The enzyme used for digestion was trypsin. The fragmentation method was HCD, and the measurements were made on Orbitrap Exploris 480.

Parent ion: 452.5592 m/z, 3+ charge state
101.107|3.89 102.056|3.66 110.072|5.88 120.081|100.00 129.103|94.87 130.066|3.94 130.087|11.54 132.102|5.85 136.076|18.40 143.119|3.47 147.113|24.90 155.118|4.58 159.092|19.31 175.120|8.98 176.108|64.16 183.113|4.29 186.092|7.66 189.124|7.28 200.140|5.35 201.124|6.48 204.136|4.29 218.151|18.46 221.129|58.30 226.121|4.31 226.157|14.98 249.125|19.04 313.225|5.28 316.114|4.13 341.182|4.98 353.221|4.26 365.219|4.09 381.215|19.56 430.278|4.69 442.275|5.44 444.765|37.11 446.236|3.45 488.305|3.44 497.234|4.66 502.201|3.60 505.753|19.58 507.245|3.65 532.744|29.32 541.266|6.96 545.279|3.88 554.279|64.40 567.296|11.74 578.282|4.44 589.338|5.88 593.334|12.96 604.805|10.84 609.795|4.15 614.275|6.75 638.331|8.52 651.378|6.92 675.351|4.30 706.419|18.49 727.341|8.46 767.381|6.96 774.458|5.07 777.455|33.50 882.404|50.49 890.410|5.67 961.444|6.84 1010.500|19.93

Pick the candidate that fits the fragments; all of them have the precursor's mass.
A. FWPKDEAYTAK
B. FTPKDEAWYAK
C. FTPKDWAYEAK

Choice B (FTPKDEAWYAK). Ion matches (b and y): 3 for A, 12 for B and 9 for C.

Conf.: fairly high, 90%
Fragment assignments: 101.107: imm. K, 102.056: imm. E, 120.081: imm. F, 129.103: y1-H2O, 130.087: y1-NH3, 136.076: imm. Y, 147.113: y1, 159.092: imm. W, 201.124: y2-NH3, 218.151: y2, 221.129: a2, 226.157: int(PK), 249.125: b2, 316.114: int(DEA), 341.182: int(PKD), 381.215: y3, 497.234: y8-NH3(2+), 505.753: y8(2+), 541.266: int(PKDEA), 545.279: y9-H2O(2+), 554.279: y9(2+), 567.296: y4, 604.805: y10(2+), 638.331: y5, 727.341: int(PKDEAW), 767.381: y6, 882.404: y7, 1010.500: y8
Probably co-isolated: KAIKEFGL (2+, m/z 453.28): 132.102: y1, 189.124: y2, 200.140: b2, 313.225: b3, 593.334: y5, 706.419: y6, 774.458: b7, 777.455: y7